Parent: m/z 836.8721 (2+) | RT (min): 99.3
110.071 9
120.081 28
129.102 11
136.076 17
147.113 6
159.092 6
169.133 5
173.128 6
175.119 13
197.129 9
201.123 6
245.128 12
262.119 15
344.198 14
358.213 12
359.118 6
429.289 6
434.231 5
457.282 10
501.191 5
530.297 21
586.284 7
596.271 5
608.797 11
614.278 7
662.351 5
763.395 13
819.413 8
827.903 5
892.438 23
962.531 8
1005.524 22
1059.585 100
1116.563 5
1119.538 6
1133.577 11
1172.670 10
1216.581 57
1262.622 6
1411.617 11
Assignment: FNC[Methylthio]EQLETDLTASR (prob. 99%)
Calculated monoisotopic mass: 1671.7233 Da
Cleavages seen: 9 of 13
Protein match: Golgin B1 (Golgb1, G3V6A8)
Residues: 2331-2344
Taxon: Rattus norvegicus
Neutral mass: 1671.730 Da
Residues the ladder does not order: F1-N2, D9-L10, T11-S13
Interpreted peaks: 120.081 (immonium F), 175.119 (y1), 245.128 (y2-NH3), 262.119 (b2), 434.231 (y4), 530.297 (y5-NH3), 662.351 (y6), 763.395 (y7), 892.438 (y8), 1005.524 (y9), 1116.563 (y10-NH3), 1133.577 (y10), 1262.622 (y11), 1411.617 (y12)

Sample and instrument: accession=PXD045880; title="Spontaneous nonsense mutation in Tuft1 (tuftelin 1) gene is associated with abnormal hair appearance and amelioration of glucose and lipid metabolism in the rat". Sample: Rattus norvegicus. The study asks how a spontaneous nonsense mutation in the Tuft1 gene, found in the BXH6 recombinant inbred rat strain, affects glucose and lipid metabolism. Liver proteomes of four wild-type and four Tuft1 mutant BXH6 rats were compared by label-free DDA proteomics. Proteolytic enzyme: trypsin. Mass spectrometer: Orbitrap Exploris 480. Fragmentation method: HCD.